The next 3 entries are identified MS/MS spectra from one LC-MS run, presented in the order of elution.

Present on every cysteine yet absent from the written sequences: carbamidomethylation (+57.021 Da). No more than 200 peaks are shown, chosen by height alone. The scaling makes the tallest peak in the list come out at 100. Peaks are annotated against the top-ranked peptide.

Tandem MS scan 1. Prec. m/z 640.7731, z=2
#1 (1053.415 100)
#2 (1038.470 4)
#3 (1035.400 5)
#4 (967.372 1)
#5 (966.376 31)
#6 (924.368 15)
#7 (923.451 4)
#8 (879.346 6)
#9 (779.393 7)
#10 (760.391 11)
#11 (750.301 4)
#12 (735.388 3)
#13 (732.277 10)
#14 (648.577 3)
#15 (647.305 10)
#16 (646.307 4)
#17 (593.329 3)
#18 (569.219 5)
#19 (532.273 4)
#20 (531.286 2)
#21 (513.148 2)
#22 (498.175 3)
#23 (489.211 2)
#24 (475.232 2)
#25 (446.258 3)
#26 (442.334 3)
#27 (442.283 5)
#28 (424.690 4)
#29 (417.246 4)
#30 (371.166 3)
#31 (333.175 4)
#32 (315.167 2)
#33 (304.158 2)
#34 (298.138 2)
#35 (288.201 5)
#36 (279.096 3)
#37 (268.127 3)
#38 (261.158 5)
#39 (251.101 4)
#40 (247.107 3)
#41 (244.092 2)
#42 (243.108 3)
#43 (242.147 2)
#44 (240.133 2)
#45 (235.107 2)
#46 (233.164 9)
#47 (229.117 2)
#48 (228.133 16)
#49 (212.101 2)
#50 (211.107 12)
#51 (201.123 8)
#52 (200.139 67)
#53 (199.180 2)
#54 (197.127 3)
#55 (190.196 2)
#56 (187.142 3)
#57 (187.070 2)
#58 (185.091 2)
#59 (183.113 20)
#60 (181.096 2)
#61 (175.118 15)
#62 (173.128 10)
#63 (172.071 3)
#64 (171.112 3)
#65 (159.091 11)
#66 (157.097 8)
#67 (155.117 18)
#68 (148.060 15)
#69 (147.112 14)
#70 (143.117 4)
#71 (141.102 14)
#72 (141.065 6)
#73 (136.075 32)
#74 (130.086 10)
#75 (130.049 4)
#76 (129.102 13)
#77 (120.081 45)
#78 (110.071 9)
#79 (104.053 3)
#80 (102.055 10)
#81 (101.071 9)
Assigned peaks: y1 +E (148.060) | y5 (498.175) | y6 +A (569.219) | y7 +Y (732.277) | y8 +F (879.346) | y9 +S (966.376) | y10 +S (1053.415) | b2 +NL (228.133) | b3 +S (315.167) | y1-H2O (130.049) | y10-H2O (1035.400) | b2-NH3 (211.107) | b3-NH3 (298.138) | a2 (200.139) | internal LS-CO (173.128) | internal LS-H2O (183.113) | internal LS (201.123) | internal SF (235.107) | imm(E) (102.055) | imm(F) (120.081) | imm(Y) (136.075) | y9+i (967.372)
Proposed peptide: NLSSFYAAEGAE with a sodium ion in place of a proton (+21.982 Da) (unlocalised) [highly likely]

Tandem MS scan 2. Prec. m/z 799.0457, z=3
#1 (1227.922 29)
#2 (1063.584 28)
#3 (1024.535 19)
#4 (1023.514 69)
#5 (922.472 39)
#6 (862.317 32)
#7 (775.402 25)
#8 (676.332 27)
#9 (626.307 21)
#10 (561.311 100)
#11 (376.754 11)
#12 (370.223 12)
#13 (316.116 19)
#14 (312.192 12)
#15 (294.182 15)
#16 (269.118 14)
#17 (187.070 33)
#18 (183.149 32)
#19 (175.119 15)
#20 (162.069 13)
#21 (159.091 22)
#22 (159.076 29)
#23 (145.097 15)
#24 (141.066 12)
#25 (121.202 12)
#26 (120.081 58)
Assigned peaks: y1 +R (175.119) | y4 +SWL (561.311) | y5 +D (676.332) | y6 +V (775.402) | y7 +F (922.472) | y8 +T (1023.514) | b2 +N(+0.98)A (187.070) | b3 +E (316.116) | b8 (862.317) | a2 (159.076) | internal TPI (312.192) | imm(F) (120.081) | imm(W) (159.091)
Proposed peptide: N(+0.98)AEWSDGTPITAQTFVDSWLR [highly likely]
Modified residues: deamidation on N1
Precursor error: +1.0 ppm
Order not fixed by the main ion series: N1-A2, W4-T8, P9-Q13, S18-L20

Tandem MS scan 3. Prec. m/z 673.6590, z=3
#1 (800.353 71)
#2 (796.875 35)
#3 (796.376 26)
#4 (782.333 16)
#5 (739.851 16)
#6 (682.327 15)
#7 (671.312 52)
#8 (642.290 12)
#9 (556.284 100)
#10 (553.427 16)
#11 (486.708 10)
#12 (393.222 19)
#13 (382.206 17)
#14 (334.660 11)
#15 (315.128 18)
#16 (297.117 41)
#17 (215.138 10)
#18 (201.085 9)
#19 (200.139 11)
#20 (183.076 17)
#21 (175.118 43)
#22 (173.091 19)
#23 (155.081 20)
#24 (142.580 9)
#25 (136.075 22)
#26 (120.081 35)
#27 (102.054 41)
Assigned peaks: y1 +R (175.118) | y3 +AF (393.222) | y4 +Y (556.284) | y5 +D (671.312) | y6 +E (800.353) | y11^2 (682.327) | y13^2 +LD (796.376) | b2 +EA (201.085) | b3 +N (315.128) | y6-H2O (782.333) | b2-H2O (183.076) | b3-H2O (297.117) | a1 (102.054) | a2 (173.091) | imm(F) (120.081) | imm(Y) (136.075) | y13^2+i (796.875)
Proposed peptide: EANILDSVIEIEDYAFR, carrying a sodium ion in place of a proton (+21.982 Da) at an undetermined site [highly likely]

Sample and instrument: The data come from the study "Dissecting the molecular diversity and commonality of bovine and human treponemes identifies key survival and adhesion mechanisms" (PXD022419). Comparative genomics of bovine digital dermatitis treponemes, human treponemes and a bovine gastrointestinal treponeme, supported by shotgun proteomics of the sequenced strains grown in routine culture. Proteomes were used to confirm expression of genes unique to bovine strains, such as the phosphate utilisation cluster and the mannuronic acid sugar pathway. Experimental condition: material: cell pellet. The peptides result from digestion with trypsin. For these measurements the instrument was Q Exactive.